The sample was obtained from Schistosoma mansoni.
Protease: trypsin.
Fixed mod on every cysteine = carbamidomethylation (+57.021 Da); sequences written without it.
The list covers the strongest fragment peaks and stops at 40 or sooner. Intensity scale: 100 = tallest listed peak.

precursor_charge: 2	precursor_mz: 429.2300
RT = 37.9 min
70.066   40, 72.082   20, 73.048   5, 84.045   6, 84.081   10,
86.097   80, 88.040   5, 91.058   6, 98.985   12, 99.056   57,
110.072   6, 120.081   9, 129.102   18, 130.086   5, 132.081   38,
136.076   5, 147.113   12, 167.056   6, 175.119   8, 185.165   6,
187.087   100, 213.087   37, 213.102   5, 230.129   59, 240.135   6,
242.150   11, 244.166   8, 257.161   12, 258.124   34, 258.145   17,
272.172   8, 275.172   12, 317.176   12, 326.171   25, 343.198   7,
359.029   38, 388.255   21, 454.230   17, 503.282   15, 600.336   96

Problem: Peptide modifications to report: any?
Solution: No, none.

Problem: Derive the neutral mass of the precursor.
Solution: Mass (neutral) 856.445 Da, computed as (m/z − 1.00728) × 2.

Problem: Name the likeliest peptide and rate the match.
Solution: AWPDIQK - almost certain, 99%

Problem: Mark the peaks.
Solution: imm(P) (70.066), imm(Q-NH3) (84.045), imm(K-NH3) (84.081), imm(L/I) (86.097), imm(D) (88.040), y1-H2O (129.102), y1-NH3 (130.086), y1 (147.113), PD internal (213.087), a2 (230.129), IQ internal (242.150), y2-H2O (257.161), b2 (258.124), y2-NH3 (258.145), y2 (275.172), PDI internal (326.171), y3 (388.255), PDIQ internal (454.230), y4 (503.282), y5 (600.336)

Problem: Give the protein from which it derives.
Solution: Putative 60s ribosomal protein L4 (G4VJ35), residues 176 to 182 (shared; other genes: 2).